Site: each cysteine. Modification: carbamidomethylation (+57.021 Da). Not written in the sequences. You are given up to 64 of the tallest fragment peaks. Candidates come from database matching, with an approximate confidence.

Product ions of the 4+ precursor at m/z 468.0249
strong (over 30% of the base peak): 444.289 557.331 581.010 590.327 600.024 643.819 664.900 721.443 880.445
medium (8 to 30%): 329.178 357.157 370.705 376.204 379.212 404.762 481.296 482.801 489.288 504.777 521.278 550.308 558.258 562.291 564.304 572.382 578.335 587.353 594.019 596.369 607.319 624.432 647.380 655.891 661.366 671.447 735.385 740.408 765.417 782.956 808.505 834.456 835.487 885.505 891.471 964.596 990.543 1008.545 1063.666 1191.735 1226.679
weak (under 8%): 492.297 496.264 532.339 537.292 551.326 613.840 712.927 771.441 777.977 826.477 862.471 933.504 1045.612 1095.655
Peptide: AGADIIHQVGVHVKPISK
Reliability: near certain
Modifications: none | Elemental formula: C84H141N25O23 | Calculated monoisotopic mass: 1868.0632 Da | Explained intensity: 53% | Backbone bonds with an ion: 13 of 17 | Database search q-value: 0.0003
Annotation: 444.289 y4; 572.382 y5; 671.447 y6; 808.505 y7; 404.762 y7^2; 964.596 y9; 482.801 y9^2; 1063.666 y10; 532.339 y10^2; 1191.735 y11; 596.369 y11^2; 664.900 y12^2; 721.443 y13^2; 481.296 y13^3; 777.977 y14^2; 835.487 y15^2; 557.331 y15^3; 581.010 y16^3; 600.024 y17^3; 587.353 y11-H2O^2; 655.891 y12-H2O^2; 712.927 y13-NH3^2; 826.477 y15-H2O^2; 379.212 internal IHQ; 492.297 internal IIHQ

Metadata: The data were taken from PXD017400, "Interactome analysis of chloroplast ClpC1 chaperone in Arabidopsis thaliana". The sample derives from Arabidopsis thaliana. Conditions of this sample: material: rosette leaf, StrepTactin affinity eluate. Protease used: trypsin. Instrument: Q Exactive.